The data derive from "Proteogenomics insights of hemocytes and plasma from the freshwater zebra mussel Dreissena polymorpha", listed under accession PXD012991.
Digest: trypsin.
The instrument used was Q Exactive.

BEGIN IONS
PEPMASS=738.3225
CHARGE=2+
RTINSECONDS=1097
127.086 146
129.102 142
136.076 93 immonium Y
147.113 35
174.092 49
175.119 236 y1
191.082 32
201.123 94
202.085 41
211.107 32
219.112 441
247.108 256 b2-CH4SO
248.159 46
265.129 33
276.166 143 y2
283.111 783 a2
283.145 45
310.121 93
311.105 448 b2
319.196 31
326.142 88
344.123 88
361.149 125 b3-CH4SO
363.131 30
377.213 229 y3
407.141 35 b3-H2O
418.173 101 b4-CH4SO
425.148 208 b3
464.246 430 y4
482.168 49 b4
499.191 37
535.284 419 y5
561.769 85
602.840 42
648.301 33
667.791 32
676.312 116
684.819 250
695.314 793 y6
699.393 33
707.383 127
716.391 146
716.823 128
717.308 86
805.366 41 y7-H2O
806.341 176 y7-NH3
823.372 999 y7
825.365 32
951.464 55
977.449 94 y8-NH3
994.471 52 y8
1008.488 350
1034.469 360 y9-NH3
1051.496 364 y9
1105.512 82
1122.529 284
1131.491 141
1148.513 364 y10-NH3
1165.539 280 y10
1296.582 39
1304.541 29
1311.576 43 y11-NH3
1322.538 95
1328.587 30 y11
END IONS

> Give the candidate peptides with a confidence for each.
M[+15.9949]YNGK[+43.0058]QC[+57.0215]ASTTR - 0.90

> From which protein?
Cellulase (DPMN_050895, A0A9D4HNF6), residues 29 to 40.